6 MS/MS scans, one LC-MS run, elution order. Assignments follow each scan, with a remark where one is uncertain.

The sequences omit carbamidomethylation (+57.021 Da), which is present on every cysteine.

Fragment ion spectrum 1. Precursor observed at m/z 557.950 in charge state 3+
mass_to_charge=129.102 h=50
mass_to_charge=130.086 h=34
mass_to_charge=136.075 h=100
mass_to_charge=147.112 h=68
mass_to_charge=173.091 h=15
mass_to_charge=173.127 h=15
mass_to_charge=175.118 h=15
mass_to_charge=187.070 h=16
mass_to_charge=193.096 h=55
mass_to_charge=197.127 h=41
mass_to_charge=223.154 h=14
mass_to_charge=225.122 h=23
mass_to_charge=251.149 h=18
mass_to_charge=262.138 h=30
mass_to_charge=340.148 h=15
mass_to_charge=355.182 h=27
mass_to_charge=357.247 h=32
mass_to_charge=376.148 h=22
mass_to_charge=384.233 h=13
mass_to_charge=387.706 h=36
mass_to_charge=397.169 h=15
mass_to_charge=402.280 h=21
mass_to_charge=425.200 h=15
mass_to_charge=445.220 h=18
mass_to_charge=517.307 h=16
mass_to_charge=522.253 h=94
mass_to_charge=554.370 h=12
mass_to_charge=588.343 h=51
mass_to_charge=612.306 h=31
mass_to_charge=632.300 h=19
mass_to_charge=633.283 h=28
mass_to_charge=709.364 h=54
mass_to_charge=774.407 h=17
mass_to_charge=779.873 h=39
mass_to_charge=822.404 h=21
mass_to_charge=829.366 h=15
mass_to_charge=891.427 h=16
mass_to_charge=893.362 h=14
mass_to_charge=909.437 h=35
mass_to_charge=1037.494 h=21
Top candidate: INRPPEDSIQPYDK (99%)
Modified residues: none
Elemental formula: C73H114N20O25
Matched intensity: 49%
Organism: Sparus aurata
Fragment annotation:
y1	147.11
y2	262.14
y3	425.20
y4	522.25
y13++	779.87
b3	384.23
b7	822.40
b8	909.44
y1-H2O	129.10
y1-NH3	130.09
y5-H2O	632.30
y5-NH3	633.28
b8-H2O	891.43
PYD internal	376.15
Y immonium	136.08

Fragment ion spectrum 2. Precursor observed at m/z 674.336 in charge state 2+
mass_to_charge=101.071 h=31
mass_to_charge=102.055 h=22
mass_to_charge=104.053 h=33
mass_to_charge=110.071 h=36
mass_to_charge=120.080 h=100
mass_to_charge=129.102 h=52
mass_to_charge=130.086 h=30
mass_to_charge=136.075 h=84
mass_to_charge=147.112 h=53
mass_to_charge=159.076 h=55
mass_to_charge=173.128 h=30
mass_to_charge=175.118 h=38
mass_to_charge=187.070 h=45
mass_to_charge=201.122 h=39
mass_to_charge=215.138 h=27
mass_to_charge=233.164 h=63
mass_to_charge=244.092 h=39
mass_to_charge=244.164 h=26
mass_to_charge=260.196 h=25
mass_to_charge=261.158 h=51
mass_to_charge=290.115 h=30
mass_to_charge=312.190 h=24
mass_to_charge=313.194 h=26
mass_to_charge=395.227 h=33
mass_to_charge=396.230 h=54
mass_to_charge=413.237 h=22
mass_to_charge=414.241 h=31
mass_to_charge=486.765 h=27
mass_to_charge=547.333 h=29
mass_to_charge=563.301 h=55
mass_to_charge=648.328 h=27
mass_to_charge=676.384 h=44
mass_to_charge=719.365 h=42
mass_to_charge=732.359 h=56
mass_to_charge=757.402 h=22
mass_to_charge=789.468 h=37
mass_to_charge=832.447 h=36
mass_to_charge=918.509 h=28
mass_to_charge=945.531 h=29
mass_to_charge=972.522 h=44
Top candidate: DADQELISSLEK (98%)
Modified residues: none
Elemental formula: C56H94N14O24
Matched intensity: 29%
Fragment annotation:
y1	147.11
y5	563.30
y6	676.38
y7	789.47
y8	918.51
b2	187.07
y1-H2O	129.10
y1-NH3	130.09
a2	159.08
Q immonium	101.07
E immonium	102.06

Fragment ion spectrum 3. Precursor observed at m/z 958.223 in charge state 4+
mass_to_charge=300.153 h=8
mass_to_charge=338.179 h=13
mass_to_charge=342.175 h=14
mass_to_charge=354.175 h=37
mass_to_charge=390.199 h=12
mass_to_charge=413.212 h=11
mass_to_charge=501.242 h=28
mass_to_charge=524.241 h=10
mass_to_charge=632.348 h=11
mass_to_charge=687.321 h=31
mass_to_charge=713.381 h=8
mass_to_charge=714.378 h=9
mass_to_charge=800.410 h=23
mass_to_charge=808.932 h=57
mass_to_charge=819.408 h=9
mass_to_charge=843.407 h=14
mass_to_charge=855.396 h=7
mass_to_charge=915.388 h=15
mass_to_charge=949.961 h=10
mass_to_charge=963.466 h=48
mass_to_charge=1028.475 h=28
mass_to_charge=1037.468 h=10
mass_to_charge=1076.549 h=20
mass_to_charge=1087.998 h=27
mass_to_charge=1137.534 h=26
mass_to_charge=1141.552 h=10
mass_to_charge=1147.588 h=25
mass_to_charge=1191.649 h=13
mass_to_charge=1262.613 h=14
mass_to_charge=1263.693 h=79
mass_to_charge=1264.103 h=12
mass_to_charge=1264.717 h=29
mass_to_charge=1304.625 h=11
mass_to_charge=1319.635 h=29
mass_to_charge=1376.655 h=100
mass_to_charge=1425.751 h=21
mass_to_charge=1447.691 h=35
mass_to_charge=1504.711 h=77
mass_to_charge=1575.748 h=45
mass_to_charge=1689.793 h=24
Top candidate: EIFIQTITQDNPGVVTCMDNQPHGLQTGQSVVFR (60%)
Fragment annotation:
y11	1191.65
y13	1425.75
y13++	713.38
y18++	1037.47
y19++	1088.00
y20++	1137.53
y23++	1264.10
b3	390.20
y18-H2O++	1028.48
b6-H2O	714.38

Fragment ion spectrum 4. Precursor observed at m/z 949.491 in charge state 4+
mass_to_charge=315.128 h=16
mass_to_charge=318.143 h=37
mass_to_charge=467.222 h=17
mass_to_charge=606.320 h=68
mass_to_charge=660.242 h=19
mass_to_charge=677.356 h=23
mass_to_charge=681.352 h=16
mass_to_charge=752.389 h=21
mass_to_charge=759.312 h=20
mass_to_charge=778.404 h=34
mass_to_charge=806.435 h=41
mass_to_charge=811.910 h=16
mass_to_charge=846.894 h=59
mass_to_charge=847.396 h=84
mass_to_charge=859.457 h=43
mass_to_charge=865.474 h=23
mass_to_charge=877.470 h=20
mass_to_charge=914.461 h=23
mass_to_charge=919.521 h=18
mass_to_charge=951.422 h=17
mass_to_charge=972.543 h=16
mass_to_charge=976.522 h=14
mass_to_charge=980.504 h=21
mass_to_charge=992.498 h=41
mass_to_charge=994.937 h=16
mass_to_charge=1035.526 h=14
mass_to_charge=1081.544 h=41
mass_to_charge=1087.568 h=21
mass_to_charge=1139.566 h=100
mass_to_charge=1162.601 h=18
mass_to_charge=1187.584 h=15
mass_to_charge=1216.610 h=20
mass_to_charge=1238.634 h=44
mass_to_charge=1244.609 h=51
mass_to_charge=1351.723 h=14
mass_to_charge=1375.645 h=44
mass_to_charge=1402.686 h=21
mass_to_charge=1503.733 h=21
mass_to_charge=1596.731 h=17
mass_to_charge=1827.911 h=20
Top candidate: WALSQSNPSALRETVVEVPNITWEDIGGLDDVKR (60%)
Fragment annotation:
y8	859.46
y9	972.54
y10	1087.57
y11	1216.61
y12	1402.69
y13	1503.73
y16	1827.91
y16++	914.46
b15-H2O++	811.91
b20-NH3++	1081.54

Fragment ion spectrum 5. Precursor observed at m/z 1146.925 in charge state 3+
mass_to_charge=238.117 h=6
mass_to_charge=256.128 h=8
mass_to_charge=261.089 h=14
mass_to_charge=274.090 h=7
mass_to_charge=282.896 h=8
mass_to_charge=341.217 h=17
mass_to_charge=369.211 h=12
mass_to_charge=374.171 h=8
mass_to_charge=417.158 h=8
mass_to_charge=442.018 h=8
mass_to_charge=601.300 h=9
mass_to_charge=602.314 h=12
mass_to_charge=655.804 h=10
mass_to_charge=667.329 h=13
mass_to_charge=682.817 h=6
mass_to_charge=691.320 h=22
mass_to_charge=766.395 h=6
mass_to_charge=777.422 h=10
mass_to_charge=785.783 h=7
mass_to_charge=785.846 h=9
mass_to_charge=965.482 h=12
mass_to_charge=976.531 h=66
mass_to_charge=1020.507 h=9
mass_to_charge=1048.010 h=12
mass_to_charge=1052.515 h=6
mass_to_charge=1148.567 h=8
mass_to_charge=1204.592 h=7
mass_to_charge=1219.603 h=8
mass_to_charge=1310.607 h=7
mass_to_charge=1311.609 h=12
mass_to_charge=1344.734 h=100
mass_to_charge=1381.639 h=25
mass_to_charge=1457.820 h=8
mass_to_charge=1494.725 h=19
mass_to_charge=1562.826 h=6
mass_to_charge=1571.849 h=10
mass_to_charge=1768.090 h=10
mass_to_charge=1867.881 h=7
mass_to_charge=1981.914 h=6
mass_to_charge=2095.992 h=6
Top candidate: GIVKHLEGMSEEAIMELNLPTGIPIVYELDK (60%)
Fragment annotation:
y5	667.33
y6	766.40
y8	976.53
y12	1344.73
y13	1457.82
y14	1571.85
y14-H2O++	777.42
PTG-H2O internal	238.12
PTG internal	256.13
ME internal	261.09
LNL internal	341.22
LPTG internal	369.21
IME internal	374.17
SEEA internal	417.16
PIVYE internal	602.31

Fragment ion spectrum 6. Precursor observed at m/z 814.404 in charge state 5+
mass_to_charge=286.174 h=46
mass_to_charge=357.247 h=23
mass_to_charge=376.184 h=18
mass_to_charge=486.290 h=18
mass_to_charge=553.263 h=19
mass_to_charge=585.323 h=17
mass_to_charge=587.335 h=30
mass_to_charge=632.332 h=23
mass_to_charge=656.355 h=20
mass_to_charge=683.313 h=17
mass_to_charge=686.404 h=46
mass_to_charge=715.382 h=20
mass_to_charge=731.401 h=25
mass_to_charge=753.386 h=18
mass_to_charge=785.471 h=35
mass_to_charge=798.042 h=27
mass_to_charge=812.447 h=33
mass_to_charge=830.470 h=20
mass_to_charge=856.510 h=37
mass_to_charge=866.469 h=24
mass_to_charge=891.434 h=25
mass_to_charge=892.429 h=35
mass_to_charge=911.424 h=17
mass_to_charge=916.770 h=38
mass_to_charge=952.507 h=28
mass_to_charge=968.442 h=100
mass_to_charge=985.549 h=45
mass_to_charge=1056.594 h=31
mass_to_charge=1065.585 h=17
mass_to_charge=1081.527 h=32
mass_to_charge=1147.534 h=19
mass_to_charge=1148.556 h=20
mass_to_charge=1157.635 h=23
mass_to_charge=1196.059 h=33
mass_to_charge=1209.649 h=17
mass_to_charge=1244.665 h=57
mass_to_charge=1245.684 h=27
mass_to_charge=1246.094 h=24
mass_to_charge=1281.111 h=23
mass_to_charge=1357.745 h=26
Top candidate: VEFILSFIHHIAEDEDHSDGVVANAAGLIGDLCTAFGK (60%)
Fragment annotation:
y6	683.31
y8	911.42
y9	968.44
y10	1081.53
b3	376.18
b21++	1196.06
b23++	1281.11
b24+++	892.43

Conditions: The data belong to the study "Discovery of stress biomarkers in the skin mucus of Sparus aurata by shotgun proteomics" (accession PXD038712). The sample analysed here came from Sparus aurata. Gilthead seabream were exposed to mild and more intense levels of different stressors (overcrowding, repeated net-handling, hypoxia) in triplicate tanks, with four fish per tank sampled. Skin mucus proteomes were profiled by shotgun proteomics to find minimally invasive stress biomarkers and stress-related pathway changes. Sample details: material: skin mucus; treatment: hypoxia. enzyme=trypsin. What were the spectra measured on? Q Exactive.